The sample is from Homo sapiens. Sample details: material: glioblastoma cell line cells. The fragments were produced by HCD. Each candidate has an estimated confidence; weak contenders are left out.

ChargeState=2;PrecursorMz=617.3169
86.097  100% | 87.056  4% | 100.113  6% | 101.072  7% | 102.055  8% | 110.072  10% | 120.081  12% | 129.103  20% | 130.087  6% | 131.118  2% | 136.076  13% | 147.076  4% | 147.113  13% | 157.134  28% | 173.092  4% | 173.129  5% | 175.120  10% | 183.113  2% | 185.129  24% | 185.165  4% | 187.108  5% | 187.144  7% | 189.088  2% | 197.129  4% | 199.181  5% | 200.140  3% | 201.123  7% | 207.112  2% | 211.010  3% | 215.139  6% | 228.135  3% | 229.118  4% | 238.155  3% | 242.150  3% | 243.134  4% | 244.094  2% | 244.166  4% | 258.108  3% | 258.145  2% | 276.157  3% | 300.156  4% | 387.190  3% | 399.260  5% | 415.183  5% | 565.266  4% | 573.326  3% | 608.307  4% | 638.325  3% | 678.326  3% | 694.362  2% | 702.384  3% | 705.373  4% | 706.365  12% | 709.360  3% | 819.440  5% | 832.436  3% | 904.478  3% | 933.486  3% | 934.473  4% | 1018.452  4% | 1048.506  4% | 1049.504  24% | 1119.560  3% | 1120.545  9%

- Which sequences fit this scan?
  LADDLSTLQ(+0.98)EK
Est. probability: 0.99
Could also be: n/a

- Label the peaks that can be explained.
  {"147.113": "y1", "276.157": "y2", "706.365": "y6", "819.440": "y7", "934.473": "y8", "1049.504": "y9", "1120.545": "y10", "185.129": "b2", "300.156": "b3", "415.183": "b4", "129.103": "y1-H2O", "130.087": "y1-NH3", "258.145": "y2-H2O", "387.190": "y3-H2O", "157.134": "a2", "608.307": "precursor-H2O++", "173.129": "int LS-CO", "183.113": "int LS-H2O", "187.144": "int TL-CO", "189.088": "int ST", "197.129": "int TL-H2O", "201.123": "int LS", "215.139": "int TL", "229.118": "int DL", "243.134": "int LQ(+0.98)", "86.097": "L/I immonium", "102.055": "E immonium"}

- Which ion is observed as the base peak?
  The m/z 86.097 peak is L/I immonium, meaning the immonium ion of leucine or isoleucine.

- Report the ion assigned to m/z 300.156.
  The peak at m/z 300.156 is b3: the first 3 residues (LAD), charge 1+.